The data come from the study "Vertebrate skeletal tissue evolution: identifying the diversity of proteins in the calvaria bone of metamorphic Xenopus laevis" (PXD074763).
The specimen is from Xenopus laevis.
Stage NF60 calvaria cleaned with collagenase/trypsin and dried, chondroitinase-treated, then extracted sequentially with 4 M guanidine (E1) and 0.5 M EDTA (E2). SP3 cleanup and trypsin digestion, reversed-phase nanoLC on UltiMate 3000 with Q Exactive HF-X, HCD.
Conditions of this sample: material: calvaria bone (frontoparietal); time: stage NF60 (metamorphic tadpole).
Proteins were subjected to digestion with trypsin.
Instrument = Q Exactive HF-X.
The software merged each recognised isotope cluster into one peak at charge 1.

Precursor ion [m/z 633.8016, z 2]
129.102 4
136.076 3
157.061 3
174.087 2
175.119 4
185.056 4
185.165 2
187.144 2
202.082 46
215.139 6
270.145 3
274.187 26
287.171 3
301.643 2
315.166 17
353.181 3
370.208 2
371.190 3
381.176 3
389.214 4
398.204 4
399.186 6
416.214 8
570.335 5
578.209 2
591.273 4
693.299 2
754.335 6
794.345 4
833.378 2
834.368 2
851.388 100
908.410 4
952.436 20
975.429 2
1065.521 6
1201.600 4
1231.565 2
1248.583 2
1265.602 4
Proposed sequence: SNLTPYSDDVR [confident, 99%]
Mods: none
Precursor mass error: -0.1 ppm
Intensity explained: 83%
Backbone bonds with an ion: 8 of 10
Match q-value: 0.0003
From protein: Apolipoprotein A-I L homeolog precursor (apoa1.L, Q7ZYS5)
Location: 177-187
Organism: Xenopus laevis
Precursor neutral mass: 1265.589 Da
Peak annotations: y7 (851.39); b2 (202.08); y2 (274.19); y8 (952.44); b3 (315.17); b4 (416.21); int(LT) (215.14); b4-17 (399.19); y9 (1065.52); y6 (754.34); y1 (175.12); y3 (389.21); y5 (591.27); b4-18 (398.20); b2-17 (185.06); immonium Y (136.08); a3 (287.17); y7-17 (834.37); a2 (174.09); y7-18 (833.38); int(PYSDD) (578.21); int(LT-28) (187.14)